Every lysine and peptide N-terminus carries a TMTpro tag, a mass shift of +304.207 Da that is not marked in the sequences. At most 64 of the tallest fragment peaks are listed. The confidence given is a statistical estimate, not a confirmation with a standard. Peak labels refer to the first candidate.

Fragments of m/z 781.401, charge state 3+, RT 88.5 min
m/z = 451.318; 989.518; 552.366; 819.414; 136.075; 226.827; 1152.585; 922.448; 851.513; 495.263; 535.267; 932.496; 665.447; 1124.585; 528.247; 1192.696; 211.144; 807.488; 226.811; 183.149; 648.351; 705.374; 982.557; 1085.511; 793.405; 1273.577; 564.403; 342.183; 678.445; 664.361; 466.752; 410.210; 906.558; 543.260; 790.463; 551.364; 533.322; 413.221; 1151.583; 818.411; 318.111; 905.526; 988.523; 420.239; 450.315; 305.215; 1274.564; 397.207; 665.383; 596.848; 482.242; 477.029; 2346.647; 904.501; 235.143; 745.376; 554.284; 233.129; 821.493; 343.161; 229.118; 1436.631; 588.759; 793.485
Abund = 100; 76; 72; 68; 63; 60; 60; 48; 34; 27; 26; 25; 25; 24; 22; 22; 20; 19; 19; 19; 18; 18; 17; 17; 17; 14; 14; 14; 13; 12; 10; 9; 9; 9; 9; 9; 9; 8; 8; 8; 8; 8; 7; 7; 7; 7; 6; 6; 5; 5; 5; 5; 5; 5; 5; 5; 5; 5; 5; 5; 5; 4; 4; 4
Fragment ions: 136.075 is immonium Y, 305.215 is cleaved tag, 343.161 is internal-VEN, 451.318 is y1, 533.322 is b2, 564.403 is y2, 664.361 is b3, 678.445 is y3, 790.463 is y4-NH3, 793.405 is b4, 807.488 is y4, 906.558 is y5, 922.448 is b5, 1085.511 is b6, 1273.577 is b8, 1436.631 is b9
Candidate peptides:
1. LDMEEYMGYVENLK - 99%
Molecular formula: C92[13C]14H166N18[15N]4O32S2; Theoretical neutral mass: 2341.1831 Da; Matched intensity: 30%; Bonds covered: 11 of 13; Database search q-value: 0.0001; Protein: HEPN domain-containing protein (Bd0786, Q6MPQ9); Location: 104-117
Further peaks fit a co-eluting peptide: DDLGNLGYPLMADLTK (3+), giving 535.267 is b2, 552.366 is y2, 648.351 is b3, 665.447 is y3, 705.374 is b4, 819.414 is b5, 851.513 is y5, 932.496 is b6, 982.557 is y6, 989.518 is b7, 1152.585 is b8, 1192.696 is y8

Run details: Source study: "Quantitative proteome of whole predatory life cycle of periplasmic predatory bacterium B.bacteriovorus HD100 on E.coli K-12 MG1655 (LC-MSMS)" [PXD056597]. The sample comes from Bdellovibrio bacteriovorus HD100. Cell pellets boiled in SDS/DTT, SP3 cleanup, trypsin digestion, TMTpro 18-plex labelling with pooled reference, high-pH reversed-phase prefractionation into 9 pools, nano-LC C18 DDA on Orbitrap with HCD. Conditions of this sample: strain: HD100 and K-12 MG1655; material: cell pellet; genotype: wild type; medium: Ca/HEPES buffer. Protein cleavage by trypsin. Source instrument: Orbitrap Fusion Lumos.